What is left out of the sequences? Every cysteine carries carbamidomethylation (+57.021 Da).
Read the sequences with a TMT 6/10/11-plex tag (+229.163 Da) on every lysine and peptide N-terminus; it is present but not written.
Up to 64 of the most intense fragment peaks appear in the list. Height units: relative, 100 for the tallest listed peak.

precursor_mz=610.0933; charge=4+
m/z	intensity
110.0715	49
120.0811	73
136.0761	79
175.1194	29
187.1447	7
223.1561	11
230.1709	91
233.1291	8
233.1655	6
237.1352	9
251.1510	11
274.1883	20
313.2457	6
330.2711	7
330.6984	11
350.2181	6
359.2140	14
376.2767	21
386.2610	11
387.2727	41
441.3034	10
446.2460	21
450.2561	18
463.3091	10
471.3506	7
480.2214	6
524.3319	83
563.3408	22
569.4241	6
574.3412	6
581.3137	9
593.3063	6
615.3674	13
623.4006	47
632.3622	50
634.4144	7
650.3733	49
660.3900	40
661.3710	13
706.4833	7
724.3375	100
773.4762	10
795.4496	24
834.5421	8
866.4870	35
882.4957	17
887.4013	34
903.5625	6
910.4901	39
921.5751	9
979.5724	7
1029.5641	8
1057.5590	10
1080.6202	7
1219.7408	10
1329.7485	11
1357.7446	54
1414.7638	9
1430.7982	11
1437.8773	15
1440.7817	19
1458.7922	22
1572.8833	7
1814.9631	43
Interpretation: ESYDYLKTLAGDVHIVR
Confidence: almost certain
Alternatives: nothing close
Modified residues: only the fixed ones; Precursor mass error: +0.9 ppm; Backbone bonds with an ion: 14 of 16; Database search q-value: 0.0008; From protein: Vacuolar protein sorting-associated protein 29 (VPS29, Q9UBQ0); Residues: 44-60; Species: Homo sapiens; Precursor neutral mass: 2436.344 Da; Order not shown by the fragments: Y3-D4, G11-D12
Matched peaks:
* 110.0715 = imm. H
* 136.0761 = imm. Y
* 175.1194 = y1
* 223.1561 = HI-CO internal
* 230.1709 = cleaved tag
* 237.1352 = VH internal
* 251.1510 = HI internal
* 274.1883 = y2
* 350.2181 = VHI internal
* 359.2140 = b1
* 387.2727 = y3
* 446.2460 = b2
* 471.3506 = LK internal
* 524.3319 = y4
* 581.3137 = a3
* 623.4006 = y5
* 634.4144 = YLK internal
* 724.3375 = b4
* 795.4496 = y7
* 866.4870 = y8
* 887.4013 = b5
* 979.5724 = y9
* 1080.6202 = y10
* 1329.7485 = a7
* 1357.7446 = b7
* 1430.7982 = a8
* 1437.8773 = y11
* 1440.7817 = b8-H2O
* 1458.7922 = b8
* 1814.9631 = b12

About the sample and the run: Sample from Homo sapiens. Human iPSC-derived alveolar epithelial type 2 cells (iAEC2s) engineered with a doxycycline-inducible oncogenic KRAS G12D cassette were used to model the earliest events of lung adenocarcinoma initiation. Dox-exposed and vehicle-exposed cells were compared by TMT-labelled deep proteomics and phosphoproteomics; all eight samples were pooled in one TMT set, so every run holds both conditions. Peptides were produced with trypsin as the protease. Instrument of acquisition: Q Exactive HF-X. The peak lists were processed by MaxQuant, which moves fragments of known charge to their 1+ m/z.